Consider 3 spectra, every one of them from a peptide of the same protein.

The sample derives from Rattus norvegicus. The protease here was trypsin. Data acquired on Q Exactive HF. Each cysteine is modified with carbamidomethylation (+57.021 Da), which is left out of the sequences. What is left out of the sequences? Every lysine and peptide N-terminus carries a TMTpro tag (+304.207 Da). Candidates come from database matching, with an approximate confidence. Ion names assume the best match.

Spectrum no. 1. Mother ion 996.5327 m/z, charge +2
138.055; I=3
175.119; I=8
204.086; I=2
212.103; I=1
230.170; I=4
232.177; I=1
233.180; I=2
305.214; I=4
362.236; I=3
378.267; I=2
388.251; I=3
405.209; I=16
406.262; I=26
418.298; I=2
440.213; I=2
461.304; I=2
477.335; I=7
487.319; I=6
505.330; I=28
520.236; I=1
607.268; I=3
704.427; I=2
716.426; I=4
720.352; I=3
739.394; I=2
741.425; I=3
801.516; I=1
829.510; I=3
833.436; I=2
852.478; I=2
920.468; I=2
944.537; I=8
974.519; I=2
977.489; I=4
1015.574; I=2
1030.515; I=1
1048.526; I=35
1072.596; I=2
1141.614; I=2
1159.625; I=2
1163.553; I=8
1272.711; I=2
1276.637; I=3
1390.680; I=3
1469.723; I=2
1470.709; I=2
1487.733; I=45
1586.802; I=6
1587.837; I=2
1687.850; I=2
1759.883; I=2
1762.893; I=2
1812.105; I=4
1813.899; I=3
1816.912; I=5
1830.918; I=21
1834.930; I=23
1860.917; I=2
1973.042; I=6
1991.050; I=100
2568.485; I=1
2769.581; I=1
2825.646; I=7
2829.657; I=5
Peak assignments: 175.119 [y(1)+ +R], 405.209 [y(3)+ +TE], 520.236 [y(4)+ +D], 607.268 [y(5)+ +S], 720.352 [y(6)+ +I], 833.436 [y(7)+ +I], 920.468 [y(8)+ +S], 977.489 [y(9)+ +G], 1048.526 [y(10)+ +A], 1163.553 [y(11)+ +D], 1276.637 [y(12)+ +I], 1390.680 [y(13)+ +N], 1487.733 [y(14)+ +P], 1586.802 [y(15)+ +V], 406.262 [b(1)+ +T], 505.330 [b(2)+ +V], 716.426 [b(4)+ +PN], 829.510 [b(5)+ +I], 944.537 [b(6)+ +D], 1015.574 [b(7)+ +A], 1072.596 [b(8)+ +G], 1159.625 [b(9)+ +S], 1272.711 [b(10)+ +I], 1030.515 [y(10)-H2O+], 1469.723 [y(14)-H2O+], 1470.709 [y(14)-NH3+], 487.319 [b(2)-H2O+], 1141.614 [b(9)-H2O+], 378.267 [a(1)+], 477.335 [a(2)+], 801.516 [a(5)+], 212.103 [PN internal], 440.213 [PNID internal], 305.214 [tag ion]
Match: TVPNIDAGSIISDTER
Assignment confidence: firm, 99%

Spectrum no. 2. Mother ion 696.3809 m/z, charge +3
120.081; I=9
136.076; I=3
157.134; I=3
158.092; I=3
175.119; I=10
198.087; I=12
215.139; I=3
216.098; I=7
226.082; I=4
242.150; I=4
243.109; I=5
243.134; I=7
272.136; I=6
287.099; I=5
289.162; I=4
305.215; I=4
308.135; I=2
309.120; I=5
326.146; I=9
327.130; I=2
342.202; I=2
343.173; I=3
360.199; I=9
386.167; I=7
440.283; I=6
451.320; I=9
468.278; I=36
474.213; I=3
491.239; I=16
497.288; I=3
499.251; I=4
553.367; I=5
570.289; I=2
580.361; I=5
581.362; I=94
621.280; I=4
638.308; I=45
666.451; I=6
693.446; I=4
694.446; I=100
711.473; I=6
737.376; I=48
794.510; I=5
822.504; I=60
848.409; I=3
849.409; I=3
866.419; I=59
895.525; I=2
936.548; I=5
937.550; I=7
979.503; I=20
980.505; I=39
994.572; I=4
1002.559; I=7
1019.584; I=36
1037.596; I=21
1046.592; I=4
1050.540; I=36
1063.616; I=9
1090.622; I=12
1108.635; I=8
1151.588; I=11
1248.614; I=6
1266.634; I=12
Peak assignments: 175.119 [y(1)+ +R], 289.162 [y(2)+ +N], 360.199 [y(3)+ +A], 491.239 [y(4)+ +M], 638.308 [y(5)+ +F], 737.376 [y(6)+ +V], 866.419 [y(7)+ +E], 979.503 [y(8)+ +L], 1050.540 [y(9)+ +A], 1151.588 [y(10)+ +T], 468.278 [b(1)+ +Y], 581.362 [b(2)+ +L], 694.446 [b(3)+ +L], 822.504 [b(4)+ +Q], 936.548 [b(5)+ +N], 1037.596 [b(6)+ +T], 1108.635 [b(7)+ +A], 158.092 [y(1)-NH3+], 272.136 [y(2)-NH3+], 343.173 [y(3)-NH3+], 474.213 [y(4)-NH3+], 621.280 [y(5)-NH3+], 848.409 [y(7)-H2O+], 1248.614 [y(11)-NH3+], 1019.584 [b(6)-H2O+], 1090.622 [b(7)-H2O+], 440.283 [a(1)+], 553.367 [a(2)+], 666.451 [a(3)+], 794.510 [a(4)+], 198.087 [NT-H2O internal], 215.139 [LE-CO internal], 216.098 [NT internal], 242.150 [LQ internal], 243.109 [QN internal], 243.134 [LE internal], 342.202 [LEV internal], 120.081 [Imm-F], 136.076 [Imm-Y], 305.215 [tag ion], 849.409 [y(7)-H2O+ isotope]
Match: YLLQNTALEVFMANR
Assignment confidence: firm, 99%

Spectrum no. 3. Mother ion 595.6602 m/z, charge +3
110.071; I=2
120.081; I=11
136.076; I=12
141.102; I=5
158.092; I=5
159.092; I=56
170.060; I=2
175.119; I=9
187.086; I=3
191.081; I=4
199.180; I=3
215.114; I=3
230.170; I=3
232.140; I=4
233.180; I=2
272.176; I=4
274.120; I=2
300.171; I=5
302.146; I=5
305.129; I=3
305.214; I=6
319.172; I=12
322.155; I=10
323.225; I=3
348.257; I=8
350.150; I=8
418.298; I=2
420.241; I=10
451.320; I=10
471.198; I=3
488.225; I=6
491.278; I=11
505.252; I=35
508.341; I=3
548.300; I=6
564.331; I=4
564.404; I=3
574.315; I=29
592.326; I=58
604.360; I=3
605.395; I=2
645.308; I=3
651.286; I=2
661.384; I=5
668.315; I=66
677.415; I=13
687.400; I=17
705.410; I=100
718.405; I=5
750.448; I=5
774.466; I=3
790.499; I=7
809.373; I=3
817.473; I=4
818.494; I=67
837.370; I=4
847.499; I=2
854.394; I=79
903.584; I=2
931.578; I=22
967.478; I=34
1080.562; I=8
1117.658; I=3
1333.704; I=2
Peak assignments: 175.119 [y(1)+ +R], 232.140 [y(2)+ +G], 319.172 [y(3)+ +S], 505.252 [y(4)+ +W], 668.315 [y(5)+ +Y], 854.394 [y(6)+ +W], 967.478 [y(7)+ +L], 1080.562 [y(8)+ +L], 420.241 [b(1)+ +D], 491.278 [b(2)+ +A], 592.326 [b(3)+ +T], 705.410 [b(4)+ +L], 818.494 [b(5)+ +L], 931.578 [b(6)+ +L], 1117.658 [b(7)+ +W], 158.092 [y(1)-NH3+], 215.114 [y(2)-NH3+], 302.146 [y(3)-NH3+], 488.225 [y(4)-NH3+], 651.286 [y(5)-NH3+], 837.370 [y(6)-NH3+], 574.315 [b(3)-H2O+], 687.400 [b(4)-H2O+], 564.331 [a(3)+], 677.415 [a(4)+], 790.499 [a(5)+], 903.584 [a(6)+], 272.176 [LW-CO internal], 274.120 [WS internal], 300.171 [LW internal], 322.155 [WY-CO internal], 350.150 [WY internal], 136.076 [Imm-Y], 159.092 [Imm-W], 305.214 [tag ion]
Match: DATLLLWYWSGR
Assignment confidence: firm, 99%

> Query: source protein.
Neurobeachin (Nbea, A0A8I6AP41).